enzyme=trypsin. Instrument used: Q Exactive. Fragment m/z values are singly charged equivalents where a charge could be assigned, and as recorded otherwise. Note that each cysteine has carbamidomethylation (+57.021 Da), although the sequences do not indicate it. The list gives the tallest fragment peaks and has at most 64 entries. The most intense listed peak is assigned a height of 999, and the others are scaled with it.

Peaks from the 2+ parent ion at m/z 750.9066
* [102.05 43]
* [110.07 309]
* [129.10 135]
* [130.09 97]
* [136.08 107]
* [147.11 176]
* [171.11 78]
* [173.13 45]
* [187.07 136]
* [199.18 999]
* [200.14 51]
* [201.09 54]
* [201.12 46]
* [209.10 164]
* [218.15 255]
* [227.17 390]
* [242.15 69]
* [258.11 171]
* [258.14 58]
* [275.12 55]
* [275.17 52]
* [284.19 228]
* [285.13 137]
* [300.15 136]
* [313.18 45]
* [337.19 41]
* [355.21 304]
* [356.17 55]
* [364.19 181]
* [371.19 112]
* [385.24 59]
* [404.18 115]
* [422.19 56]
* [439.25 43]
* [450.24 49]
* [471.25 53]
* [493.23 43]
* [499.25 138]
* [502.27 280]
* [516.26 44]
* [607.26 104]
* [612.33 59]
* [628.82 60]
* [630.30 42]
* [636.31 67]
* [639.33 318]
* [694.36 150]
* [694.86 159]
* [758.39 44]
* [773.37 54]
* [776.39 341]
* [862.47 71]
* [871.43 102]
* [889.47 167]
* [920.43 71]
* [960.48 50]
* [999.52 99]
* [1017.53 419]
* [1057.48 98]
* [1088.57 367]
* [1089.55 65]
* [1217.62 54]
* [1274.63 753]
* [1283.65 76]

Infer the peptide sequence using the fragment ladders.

Neutral precursor mass: 1499.799 Da, from m/z 750.9066 at charge 2+.

y ladder, read from the C-terminal end, beginning with water plus a proton (19.018):
y1 147.11: +128.09 = K
y2 218.15: +71.04 = A
y3 355.21: +137.06 = H
y4 502.27: +147.06 = F
y5 639.33: +137.06 = H
y6 776.39: +137.06 = H
y7 889.47: +113.08 = L/I
y(n) 1017.53: +128.06 = maybe Q, or A + G; order not shown
y(n) 1088.57: +71.04 = A
y(n) 1217.62: +129.05 = E
y(n) 1274.63: +57.01 = G
Taking the last y ion from MH+ leaves 226.18 = perhaps L/I + L/I

Reading from the N-terminal end, the b series starts at a proton (1.007):
b2 227.17: +226.16 = perhaps L/I + L/I
b3 284.19: +57.02 = G
b(n) 612.33: +328.14 = an unread stretch
b(n) 862.47: +250.14 = maybe H + L/I; order not shown
b(n) 999.52: +137.05 = H
b(n) 1283.65: +284.13 = maybe F + H; order not shown
End of the b ladder to MH+ - H2O: 199.15 = maybe A + K; order not shown

Result: <gap 226.16>GEA<gap 128.06>LHHFHAK, incomplete where a mass is shown. Mass does not tell L from I, so L stands for either.

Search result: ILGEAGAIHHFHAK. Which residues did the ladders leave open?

IL weighs 226.168, for the gap of 226.16.
GA weighs 128.059, for the gap of 128.06.
Total: 1499.800 Da calculated, 1499.799 Da from the precursor.

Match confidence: 99%
Fragment assignments:
102.05 immonium E
110.07 immonium H
129.10 y(1)-18
130.09 y(1)-17
147.11 y(1)
171.11 int. LG
187.07 int. GE
199.18 a(2)
200.14 y(2)-18
201.09 int. EA
201.12 y(2)-17
209.10 int. HA
218.15 y(2)
227.17 b(2)
242.15 int. GAI
258.11 int. GEA
275.12 int. HH
284.19 b(3)
285.13 int. HF
300.15 int. LGE
313.18 int. AGAI
337.19 y(3)-18
355.21 y(3)
356.17 int. FHA
371.19 int. LGEA
422.19 int. HHF
493.23 int. HFHA
502.27 y(4)
612.33 b(7)
639.33 y(5)
694.36 y(13)^2
694.86 y(13)^2 iso1
776.39 y(6)
862.47 b(9)
889.47 y(7)
999.52 b(10)
1017.53 y(9)
1088.57 y(10)
1217.62 y(11)
1274.63 y(12)
1283.65 b(12)